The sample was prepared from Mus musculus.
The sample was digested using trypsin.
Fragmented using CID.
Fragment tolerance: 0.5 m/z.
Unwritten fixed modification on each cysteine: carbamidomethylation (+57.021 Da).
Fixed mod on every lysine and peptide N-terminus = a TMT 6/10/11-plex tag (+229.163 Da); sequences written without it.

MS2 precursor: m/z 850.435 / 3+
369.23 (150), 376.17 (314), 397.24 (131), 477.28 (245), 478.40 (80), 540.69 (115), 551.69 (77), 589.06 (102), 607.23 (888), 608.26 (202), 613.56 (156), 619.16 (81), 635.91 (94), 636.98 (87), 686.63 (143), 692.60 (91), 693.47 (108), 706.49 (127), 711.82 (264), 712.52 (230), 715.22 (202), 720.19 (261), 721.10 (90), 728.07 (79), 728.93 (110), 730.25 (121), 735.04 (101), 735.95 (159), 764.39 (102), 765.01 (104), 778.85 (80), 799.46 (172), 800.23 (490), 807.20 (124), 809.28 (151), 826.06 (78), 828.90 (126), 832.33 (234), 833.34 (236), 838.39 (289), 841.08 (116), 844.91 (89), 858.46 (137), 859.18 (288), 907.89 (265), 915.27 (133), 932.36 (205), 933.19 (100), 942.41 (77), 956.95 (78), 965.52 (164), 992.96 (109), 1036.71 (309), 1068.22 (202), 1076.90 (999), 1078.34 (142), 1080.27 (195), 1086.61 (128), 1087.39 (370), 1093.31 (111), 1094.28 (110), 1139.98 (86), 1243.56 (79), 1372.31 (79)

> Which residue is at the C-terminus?
R, that is, arginine.

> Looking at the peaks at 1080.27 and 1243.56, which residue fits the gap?
The gap equals 163.29 and corresponds to tyrosine (Y), which has a residue mass of 163.06.

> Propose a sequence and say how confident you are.
#1 GEVAEMFSYESSAVILPHTPR: firm, 99%

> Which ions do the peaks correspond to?
- y5, 607.23
- y6, 720.19
- y7, 833.34
- y8, 932.36
- y14(2+), 778.85
- b5, 715.22
- b8, 1080.27
- b9, 1243.56
- b10, 1372.31
- b10(2+), 686.63
- b11(2+), 730.25
- b13(2+), 809.28
- b14(2+), 859.18
- b13-18(2+), 800.23
- y11(2+) or y5-18, 589.06
- b15(2+) or y8-17, 915.27
- y5 isotope, 608.26
- y6 isotope, 721.10
- y8 isotope, 933.19

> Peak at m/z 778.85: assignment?
The peak at m/z 778.85 is y14(2+): the last 14 residues (SYESSAVILPHTPR), charge 2+.

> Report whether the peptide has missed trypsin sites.
The peptide contains none.

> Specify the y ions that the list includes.
y5, y6, y7, y8 and y14.